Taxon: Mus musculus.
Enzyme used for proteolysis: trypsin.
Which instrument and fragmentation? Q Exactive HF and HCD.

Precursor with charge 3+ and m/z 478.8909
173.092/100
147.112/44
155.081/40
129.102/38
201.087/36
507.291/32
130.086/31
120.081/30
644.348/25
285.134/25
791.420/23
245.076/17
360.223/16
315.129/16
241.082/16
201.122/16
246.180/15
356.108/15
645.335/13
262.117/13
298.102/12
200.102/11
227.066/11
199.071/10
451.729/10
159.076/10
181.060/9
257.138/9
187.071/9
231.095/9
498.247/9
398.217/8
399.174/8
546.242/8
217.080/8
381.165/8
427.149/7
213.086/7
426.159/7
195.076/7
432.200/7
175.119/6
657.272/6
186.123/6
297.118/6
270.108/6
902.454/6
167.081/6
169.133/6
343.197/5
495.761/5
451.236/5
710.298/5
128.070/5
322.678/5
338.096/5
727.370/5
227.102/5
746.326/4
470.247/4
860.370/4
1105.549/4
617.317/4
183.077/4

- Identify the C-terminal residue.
  The residue is lysine (K).

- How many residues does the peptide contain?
  12 residues long.

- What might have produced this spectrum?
  AEEDAQFHFNVK (prob. 99%)

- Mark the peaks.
  147.112 y1, 246.180 y2, 360.223 y3, 507.291 y4, 644.348 y5, 322.678 y5++, 791.420 y6, 495.761 y8++, 1105.549 y9, 201.087 b2, 129.102 y1-H2O, 130.086 y1-NH3, 343.197 y3-NH3, 902.454 y7-NH3, 451.729 y7-NH3++, 183.077 b2-H2O, 427.149 b4-H2O, 173.092 a2, 159.076 int DA-CO, 187.071 int DA, 200.102 int AQ, 217.080 int ED-CO, 227.066 int ED-H2O, 245.076 int ED, 257.138 int FH-CO, 262.117 int FN, 285.134 int FH, 315.129 int DAQ, 399.174 int HFN, 432.200 int FHF, 498.247 int HFNV, 546.242 int FHFN, 120.081 imm. F

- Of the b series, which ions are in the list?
  b2.

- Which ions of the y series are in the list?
  y1, y2, y3, y4, y5, y6, y8 and y9.